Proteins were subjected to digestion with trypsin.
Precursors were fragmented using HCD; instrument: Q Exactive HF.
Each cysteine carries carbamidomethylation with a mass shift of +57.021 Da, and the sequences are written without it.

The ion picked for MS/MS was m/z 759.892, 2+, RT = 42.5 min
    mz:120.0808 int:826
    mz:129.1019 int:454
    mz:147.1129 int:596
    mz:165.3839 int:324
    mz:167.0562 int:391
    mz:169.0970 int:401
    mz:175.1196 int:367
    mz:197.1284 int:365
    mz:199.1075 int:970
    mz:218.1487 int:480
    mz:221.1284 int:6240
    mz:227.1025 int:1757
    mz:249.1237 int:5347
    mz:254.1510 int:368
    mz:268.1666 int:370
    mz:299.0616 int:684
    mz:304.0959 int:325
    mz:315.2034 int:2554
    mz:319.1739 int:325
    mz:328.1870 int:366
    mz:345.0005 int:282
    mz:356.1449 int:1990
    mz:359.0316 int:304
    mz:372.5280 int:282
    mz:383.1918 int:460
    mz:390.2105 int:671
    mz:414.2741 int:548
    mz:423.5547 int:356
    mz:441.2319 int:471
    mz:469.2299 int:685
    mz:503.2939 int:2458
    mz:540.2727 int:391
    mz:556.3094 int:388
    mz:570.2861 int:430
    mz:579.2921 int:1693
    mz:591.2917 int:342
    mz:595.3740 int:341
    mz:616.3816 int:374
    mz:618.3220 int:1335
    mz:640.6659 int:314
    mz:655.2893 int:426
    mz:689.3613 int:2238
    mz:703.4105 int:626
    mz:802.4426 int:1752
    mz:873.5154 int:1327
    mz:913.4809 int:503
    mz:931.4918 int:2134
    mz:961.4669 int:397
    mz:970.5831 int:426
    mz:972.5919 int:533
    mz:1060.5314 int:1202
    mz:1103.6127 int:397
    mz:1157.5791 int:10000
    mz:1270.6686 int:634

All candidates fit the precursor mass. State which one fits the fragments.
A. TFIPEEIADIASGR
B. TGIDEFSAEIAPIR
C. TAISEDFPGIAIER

Choose A, TFIPEEIADIASGR. Series b and y, matched ions: 13 for A, 1 for B and 1 for C.

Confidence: 99%
Explained peaks:
ion	m/z
immonium F	120.0808
y(1)	175.1196
internal PE-28	199.1075
a(2)	221.1284
internal PE	227.1025
b(2)	249.1237
y(3)	319.1739
internal PEE	356.1449
y(4)	390.2105
internal IPEE	469.2299
y(5)	503.2939
y(11)^2+	579.2921
y(6)	618.3220
y(7)	689.3613
y(8)	802.4426
y(9)-18	913.4809
y(9)	931.4918
y(10)	1060.5314
y(11)	1157.5791
y(12)	1270.6686